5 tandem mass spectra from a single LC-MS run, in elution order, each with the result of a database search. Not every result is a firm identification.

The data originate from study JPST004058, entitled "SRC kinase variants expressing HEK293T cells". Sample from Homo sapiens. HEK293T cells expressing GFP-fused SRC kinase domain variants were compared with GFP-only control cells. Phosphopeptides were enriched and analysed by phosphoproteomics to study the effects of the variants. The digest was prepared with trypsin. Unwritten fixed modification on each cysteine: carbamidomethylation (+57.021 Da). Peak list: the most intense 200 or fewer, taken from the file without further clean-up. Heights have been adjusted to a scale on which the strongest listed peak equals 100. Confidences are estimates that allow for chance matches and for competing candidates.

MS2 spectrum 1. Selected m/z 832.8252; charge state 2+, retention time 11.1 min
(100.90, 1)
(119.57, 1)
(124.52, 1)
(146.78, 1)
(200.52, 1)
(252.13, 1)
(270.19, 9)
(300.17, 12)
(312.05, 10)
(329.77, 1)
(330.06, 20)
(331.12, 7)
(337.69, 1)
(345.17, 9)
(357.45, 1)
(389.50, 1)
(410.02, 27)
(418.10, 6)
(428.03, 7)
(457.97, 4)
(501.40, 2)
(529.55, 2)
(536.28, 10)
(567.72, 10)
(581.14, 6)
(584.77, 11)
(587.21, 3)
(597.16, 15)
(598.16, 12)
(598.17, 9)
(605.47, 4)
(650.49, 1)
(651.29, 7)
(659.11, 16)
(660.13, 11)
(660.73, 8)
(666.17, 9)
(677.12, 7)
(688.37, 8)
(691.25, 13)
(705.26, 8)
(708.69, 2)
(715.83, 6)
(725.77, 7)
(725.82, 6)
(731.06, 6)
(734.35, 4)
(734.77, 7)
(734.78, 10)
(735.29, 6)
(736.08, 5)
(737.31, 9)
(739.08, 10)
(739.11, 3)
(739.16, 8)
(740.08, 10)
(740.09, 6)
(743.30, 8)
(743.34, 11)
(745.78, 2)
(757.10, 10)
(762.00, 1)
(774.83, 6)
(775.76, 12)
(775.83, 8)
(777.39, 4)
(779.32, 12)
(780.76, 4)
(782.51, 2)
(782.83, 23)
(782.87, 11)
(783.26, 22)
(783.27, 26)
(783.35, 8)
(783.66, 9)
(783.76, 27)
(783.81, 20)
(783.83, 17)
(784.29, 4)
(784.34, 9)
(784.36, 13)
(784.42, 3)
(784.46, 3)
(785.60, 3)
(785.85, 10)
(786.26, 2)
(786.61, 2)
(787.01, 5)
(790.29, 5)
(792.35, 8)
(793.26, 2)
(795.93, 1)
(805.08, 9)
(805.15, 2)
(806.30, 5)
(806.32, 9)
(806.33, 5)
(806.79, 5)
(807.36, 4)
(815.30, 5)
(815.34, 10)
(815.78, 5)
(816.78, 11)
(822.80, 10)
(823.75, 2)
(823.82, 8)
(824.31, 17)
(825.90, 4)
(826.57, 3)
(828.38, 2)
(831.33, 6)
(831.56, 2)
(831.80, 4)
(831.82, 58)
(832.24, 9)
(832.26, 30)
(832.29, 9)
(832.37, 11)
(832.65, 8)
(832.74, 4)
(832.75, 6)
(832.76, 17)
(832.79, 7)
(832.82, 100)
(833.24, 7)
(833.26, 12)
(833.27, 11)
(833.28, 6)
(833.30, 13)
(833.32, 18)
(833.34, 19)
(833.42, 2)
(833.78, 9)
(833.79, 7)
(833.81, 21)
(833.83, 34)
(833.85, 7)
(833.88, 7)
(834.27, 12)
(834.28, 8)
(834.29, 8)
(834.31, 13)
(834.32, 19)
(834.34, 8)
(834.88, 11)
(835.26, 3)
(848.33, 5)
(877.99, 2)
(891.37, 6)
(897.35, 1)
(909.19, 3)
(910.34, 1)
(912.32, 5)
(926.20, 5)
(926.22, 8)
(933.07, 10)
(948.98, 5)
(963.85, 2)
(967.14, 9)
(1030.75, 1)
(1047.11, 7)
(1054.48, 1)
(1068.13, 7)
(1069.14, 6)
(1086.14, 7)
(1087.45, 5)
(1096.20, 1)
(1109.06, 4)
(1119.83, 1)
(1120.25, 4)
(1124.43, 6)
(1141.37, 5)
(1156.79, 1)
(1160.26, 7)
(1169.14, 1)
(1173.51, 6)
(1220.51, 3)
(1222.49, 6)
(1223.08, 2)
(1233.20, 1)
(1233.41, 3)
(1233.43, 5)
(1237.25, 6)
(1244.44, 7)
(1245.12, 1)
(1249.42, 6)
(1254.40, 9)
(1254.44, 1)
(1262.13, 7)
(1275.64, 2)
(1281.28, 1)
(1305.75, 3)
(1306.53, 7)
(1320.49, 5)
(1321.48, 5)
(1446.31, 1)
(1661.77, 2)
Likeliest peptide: SSGISSQNS(ph)STSDGDR (0.60) or SSGISS(ph)QNSSTSDGDR (0.15) or SSGISSQNSS(ph)TSDGDR (0.05)
Neutral mass: 1663.636 Da
Fragment annotation for the leading candidate: 737.31 y7, 1233.43 y11, 1320.49 y12, 660.73 y12^2, 745.78 y14^2, 345.17 b4, 806.33 y8-H3PO4, 1222.49 y12-H3PO4, 743.34 b8-H2O, 910.34 b9-H2O, 1220.51 b13-H3PO4, 823.82 parent-H2O^2, 824.31 parent-NH3^2, 832.82 parent^2, 1321.48 y12 13C

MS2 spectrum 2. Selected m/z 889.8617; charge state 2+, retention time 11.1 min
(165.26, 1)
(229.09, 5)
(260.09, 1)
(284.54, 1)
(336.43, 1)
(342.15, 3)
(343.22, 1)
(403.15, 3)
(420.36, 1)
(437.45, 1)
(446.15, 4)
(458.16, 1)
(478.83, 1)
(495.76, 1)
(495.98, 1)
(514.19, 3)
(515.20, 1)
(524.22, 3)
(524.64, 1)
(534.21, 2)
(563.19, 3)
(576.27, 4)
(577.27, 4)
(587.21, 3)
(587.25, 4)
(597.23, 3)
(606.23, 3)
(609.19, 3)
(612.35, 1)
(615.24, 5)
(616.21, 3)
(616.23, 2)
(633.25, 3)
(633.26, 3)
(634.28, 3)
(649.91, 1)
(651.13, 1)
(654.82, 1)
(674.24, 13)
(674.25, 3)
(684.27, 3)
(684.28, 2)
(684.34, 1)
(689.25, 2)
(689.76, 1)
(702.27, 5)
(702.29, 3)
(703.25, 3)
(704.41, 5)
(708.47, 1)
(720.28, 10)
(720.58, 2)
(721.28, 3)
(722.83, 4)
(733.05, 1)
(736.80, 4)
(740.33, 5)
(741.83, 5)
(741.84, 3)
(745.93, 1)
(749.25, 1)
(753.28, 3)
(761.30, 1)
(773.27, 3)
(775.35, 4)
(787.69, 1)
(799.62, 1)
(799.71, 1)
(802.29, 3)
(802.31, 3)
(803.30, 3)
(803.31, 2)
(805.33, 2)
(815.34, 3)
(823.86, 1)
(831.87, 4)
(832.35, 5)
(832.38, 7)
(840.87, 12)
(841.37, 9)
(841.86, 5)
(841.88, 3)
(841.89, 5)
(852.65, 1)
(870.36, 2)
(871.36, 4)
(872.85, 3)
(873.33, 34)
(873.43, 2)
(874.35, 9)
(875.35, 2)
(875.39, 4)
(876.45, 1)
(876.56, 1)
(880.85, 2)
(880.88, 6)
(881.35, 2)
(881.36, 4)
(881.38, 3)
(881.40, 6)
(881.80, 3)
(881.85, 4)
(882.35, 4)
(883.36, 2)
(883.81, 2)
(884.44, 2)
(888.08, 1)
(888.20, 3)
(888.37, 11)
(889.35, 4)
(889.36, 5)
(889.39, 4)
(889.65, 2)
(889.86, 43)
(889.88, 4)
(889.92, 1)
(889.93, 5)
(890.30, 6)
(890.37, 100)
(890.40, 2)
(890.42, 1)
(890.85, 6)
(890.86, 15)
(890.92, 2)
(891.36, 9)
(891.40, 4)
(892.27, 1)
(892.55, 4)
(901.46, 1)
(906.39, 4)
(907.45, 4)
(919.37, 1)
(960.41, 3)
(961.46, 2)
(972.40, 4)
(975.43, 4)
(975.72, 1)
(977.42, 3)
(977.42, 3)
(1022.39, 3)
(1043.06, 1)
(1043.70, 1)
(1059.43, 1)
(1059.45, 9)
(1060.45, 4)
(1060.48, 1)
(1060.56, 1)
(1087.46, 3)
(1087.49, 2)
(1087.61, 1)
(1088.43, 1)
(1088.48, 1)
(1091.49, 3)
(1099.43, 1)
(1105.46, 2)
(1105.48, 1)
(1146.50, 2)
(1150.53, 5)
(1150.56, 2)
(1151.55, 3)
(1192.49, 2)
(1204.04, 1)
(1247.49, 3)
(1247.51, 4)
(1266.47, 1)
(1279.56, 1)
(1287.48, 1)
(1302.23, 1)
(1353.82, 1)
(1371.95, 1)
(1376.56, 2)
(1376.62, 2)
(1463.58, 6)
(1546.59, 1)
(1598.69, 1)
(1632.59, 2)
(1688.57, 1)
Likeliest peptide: SNNSETSSVAQSGSES(ph)K (0.85) or SNNSETSSVAQSGS(ph)ESK (0.10)
Formula: C64H108N21O36P | Cleavages seen: 11 of 16 | Neutral mass: 1777.709 Da
Fragment annotation for the leading candidate: 587.21 y5, 674.24 y6, 802.29 y7, 873.33 y8, 972.40 y9, 1059.45 y10, 1247.51 y12, 1376.56 y13, 1463.58 y14, 403.15 b4, 633.25 b6, 720.28 b7, 906.39 b9, 977.42 b10, 1105.46 b11, 1192.49 b12, 1632.59 b16, 576.27 y6-H3PO4, 775.35 y8-H3PO4, 961.46 y10-H3PO4, 740.33 y15-H3PO4^2, 514.19 b5-H2O, 615.24 b6-H2O, 616.21 b6-NH3, 702.27 b7-H2O, 703.25 b7-NH3, 960.41 b10-NH3, 1087.46 b11-H2O, 1088.43 b11-NH3, 840.87 parent-H3PO4^2, 880.85 parent-H2O^2, 881.36 parent-NH3^2, 889.86 parent^2, 229.09 int NN, 721.28 b7 13C, 803.30 y7 13C, 841.37 parent-H3PO4^2 13C, 841.88 parent-H3PO4^2 13C2, 874.35 y8 13C, 875.35 y8 13C2, 881.35 parent-H2O^2 13C, 1060.45 y10 13C

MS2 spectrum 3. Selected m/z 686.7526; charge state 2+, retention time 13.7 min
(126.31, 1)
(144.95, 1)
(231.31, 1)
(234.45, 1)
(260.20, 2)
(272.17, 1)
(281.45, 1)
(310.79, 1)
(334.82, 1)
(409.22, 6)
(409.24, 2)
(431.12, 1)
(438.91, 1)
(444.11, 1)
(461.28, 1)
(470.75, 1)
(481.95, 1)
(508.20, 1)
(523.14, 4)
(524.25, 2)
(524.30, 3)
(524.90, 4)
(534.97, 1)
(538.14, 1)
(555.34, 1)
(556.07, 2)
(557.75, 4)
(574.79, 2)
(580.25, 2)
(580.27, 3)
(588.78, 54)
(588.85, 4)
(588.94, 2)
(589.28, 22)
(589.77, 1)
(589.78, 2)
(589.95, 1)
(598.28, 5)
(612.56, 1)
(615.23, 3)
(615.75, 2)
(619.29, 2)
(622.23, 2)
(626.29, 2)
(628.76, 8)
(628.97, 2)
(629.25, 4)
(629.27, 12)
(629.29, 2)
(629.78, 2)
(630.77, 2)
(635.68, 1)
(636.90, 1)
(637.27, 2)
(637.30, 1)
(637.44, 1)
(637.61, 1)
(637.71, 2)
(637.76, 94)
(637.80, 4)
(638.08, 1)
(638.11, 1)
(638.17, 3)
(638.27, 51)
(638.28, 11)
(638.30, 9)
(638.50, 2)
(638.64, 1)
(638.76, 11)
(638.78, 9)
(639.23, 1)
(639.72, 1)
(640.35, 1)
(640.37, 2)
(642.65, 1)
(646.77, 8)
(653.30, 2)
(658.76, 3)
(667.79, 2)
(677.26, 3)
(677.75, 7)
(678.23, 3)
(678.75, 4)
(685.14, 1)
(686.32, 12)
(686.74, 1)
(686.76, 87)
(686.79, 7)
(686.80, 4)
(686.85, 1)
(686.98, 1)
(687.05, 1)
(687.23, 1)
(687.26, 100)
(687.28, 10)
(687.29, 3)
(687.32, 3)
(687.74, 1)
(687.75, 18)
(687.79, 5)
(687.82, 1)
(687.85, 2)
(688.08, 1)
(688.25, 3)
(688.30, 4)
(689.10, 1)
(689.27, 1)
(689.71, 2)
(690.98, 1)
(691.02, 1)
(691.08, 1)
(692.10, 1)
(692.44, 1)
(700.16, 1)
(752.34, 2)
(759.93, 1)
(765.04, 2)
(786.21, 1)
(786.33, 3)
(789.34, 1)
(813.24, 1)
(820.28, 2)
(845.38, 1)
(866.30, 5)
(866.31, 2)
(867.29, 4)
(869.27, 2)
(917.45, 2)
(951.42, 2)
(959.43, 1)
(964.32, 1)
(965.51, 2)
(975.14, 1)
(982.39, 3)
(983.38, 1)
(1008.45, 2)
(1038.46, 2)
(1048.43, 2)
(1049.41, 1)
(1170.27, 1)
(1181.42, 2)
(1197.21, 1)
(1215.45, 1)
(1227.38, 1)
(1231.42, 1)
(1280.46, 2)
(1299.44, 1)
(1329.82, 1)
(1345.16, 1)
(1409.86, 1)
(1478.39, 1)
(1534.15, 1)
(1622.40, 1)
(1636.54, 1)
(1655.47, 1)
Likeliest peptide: RS(ph)TQS(ph)EDFSR (0.85) or RST(ph)QS(ph)EDFSR (0.05)
Formula: C48H79N17O26P2 | Cleavages seen: 5 of 9 | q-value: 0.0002 | Taxon: Homo sapiens | Neutral mass: 1371.491 Da
Fragment annotation for the leading candidate: 409.22 y3, 524.25 y4, 653.30 y5, 820.28 y6, 1049.41 y8, 951.42 y8-H3PO4, 622.23 b5-H3PO4, 866.30 b7-H3PO4, 637.76 parent-H3PO4^2, 677.75 parent-H2O^2, 678.23 parent-NH3^2

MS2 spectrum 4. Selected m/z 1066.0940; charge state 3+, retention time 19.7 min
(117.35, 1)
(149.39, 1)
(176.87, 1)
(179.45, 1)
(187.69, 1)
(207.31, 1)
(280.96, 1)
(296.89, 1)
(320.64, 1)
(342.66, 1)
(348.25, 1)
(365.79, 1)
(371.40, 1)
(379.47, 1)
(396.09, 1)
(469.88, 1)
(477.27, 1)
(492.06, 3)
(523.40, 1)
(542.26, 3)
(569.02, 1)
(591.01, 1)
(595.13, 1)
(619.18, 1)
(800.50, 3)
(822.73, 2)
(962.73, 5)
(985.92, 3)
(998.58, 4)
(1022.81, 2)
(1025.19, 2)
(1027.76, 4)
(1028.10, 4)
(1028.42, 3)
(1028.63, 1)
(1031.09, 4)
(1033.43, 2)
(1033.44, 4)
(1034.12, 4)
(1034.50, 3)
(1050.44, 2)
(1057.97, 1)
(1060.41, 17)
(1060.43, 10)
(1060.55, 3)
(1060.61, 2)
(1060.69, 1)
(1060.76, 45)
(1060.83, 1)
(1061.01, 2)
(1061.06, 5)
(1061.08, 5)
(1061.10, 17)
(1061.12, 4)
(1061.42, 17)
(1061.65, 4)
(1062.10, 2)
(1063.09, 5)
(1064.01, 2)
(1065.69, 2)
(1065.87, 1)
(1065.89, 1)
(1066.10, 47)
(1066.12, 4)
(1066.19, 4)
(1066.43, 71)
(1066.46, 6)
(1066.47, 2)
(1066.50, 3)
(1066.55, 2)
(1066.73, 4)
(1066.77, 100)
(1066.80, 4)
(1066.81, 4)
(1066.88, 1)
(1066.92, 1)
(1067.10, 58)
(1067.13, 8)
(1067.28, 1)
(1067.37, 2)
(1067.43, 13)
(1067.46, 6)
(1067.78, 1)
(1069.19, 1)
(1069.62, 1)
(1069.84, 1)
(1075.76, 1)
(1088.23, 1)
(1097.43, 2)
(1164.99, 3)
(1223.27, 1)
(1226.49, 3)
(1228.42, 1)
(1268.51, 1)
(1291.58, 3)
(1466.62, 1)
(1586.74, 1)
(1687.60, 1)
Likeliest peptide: QS(ph)NASSDVEVEEKETSVSKEDT(ph)DHEEK (0.15) or QS(ph)NASSDVEVEEKETSVS(ph)KEDTDHEEK (0.10) or QS(ph)NASSDVEVEEKETS(ph)VSKEDTDHEEK (0.05)
Neutral mass: 3195.260 Da
Fragment annotation for the leading candidate: 542.26 y4, 985.92 y16^2, 1050.44 y17^2, 1097.43 b10, 1226.49 b11, 1057.97 b19^2, 1033.44 parent-H3PO4^3, 1060.41 parent-NH3^3

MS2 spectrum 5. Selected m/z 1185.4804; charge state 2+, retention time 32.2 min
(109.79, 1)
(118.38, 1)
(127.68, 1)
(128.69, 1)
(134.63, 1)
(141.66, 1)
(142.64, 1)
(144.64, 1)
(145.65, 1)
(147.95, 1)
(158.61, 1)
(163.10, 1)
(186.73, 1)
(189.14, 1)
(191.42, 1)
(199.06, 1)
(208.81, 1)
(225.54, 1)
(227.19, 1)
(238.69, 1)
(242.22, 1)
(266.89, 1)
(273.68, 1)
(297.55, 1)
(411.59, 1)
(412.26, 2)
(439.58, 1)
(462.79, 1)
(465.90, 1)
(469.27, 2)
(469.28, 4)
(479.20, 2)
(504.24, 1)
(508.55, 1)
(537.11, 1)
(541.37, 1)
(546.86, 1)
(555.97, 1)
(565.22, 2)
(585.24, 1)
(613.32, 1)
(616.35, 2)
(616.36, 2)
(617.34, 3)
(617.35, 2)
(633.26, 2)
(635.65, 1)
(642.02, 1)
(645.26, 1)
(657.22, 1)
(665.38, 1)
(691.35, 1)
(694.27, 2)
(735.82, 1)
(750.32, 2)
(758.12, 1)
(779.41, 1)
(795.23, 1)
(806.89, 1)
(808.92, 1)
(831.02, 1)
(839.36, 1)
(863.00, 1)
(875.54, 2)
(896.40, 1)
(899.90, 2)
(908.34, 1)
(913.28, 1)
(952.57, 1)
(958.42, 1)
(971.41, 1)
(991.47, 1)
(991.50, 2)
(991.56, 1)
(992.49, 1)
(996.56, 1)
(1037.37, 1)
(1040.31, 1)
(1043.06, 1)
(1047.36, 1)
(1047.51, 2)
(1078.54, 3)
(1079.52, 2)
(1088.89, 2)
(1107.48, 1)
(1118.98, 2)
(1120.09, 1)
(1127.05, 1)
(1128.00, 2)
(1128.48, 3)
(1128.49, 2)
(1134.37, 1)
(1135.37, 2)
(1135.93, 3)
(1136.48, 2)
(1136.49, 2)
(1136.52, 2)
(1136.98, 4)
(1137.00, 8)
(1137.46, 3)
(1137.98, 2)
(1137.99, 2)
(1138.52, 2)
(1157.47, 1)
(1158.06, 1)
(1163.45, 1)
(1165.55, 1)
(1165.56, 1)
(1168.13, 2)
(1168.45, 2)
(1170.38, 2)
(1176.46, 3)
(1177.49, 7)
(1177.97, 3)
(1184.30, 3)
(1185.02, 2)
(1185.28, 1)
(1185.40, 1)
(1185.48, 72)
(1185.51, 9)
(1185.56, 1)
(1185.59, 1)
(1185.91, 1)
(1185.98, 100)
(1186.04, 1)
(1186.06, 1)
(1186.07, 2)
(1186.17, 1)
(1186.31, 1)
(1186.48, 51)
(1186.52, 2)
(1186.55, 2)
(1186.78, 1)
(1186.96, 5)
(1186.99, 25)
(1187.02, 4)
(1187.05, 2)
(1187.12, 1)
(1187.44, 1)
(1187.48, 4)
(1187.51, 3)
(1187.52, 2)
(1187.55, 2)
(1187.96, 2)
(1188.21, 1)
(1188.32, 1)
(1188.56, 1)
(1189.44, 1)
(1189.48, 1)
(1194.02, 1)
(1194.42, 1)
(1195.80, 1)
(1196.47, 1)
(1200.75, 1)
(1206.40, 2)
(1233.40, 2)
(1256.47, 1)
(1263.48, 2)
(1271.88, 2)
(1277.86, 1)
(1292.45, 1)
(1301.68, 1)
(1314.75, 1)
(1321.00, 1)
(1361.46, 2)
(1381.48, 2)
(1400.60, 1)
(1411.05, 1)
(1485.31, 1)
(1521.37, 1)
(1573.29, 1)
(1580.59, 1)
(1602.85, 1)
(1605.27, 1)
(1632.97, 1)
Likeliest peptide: FNSESES(ph)GSEASSPDYFGPPAK (0.40) or FNSESESGS(ph)EASSPDYFGPPAK (0.40)
Neutral mass: 2368.946 Da
Fragment annotation for the leading candidate: 412.26 y4, 469.27 y5, 616.35 y6, 779.41 y7, 991.50 y9, 1078.54 y10, 1165.55 y11, 565.22 b5, 694.27 b6, 1134.37 b10, 1292.45 b12, 1361.46 b13-H2O, 1136.49 parent-H3PO4^2, 1176.46 parent-H2O^2, 1185.48 parent^2, 1135.37 b10 13C, 1136.98 parent-H3PO4^2 13C